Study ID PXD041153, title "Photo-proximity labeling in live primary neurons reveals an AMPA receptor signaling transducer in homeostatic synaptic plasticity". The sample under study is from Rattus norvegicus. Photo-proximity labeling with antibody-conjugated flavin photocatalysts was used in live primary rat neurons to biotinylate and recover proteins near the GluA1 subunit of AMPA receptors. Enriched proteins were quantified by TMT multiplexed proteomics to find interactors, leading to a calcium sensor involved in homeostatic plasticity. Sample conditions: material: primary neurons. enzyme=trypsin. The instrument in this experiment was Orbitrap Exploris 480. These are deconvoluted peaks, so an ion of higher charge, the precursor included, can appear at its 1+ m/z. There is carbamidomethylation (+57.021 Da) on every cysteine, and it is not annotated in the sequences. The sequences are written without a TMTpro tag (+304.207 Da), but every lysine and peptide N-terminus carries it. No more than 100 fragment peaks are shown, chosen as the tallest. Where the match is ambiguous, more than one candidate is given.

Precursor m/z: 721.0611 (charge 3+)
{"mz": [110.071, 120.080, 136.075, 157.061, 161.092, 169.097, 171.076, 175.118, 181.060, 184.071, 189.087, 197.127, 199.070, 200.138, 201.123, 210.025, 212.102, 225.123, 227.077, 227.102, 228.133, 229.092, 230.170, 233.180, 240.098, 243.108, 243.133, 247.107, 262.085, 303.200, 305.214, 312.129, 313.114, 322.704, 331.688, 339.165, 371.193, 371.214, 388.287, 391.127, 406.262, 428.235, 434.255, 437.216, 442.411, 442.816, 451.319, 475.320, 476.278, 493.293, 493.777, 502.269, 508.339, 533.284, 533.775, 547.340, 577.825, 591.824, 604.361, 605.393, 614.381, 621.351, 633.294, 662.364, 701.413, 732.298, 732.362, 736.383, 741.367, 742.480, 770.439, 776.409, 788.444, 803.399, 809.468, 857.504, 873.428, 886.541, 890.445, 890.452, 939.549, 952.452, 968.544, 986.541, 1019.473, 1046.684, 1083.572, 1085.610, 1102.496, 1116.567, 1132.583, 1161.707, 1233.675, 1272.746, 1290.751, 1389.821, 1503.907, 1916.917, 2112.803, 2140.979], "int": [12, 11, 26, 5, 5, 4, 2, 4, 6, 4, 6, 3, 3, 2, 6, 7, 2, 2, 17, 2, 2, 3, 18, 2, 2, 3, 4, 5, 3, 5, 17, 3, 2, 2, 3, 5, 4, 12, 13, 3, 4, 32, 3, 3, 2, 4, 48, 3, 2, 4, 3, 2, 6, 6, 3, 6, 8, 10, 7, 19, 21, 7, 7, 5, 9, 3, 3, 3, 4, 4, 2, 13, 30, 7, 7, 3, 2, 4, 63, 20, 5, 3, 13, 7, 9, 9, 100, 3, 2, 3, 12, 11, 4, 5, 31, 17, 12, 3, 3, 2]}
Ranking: {"EIDNNIEQISSYK": "99%"}
Modified residues: only the fixed ones
Formula: C82[13C]14H155N19[15N]4O32
Calculated mass: 2160.1560 Da
Cleavages seen: 10 of 12
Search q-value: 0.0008
Peptide ends: one end was not made by the enzyme
Order taken from the database: I6-E7, Q8-I9
Fragment matches:
ion	m/z
y1	451.319
y2	614.381
y3	701.413
y4	788.444
b1	434.255
b2	547.340
b3	662.364
b4	776.409
b5	890.452
b7	1132.583
y4-H2O	770.439
b5-NH3	873.428
a1	406.262
int IEQ	371.193
immonium Y	136.075
intact tag	305.214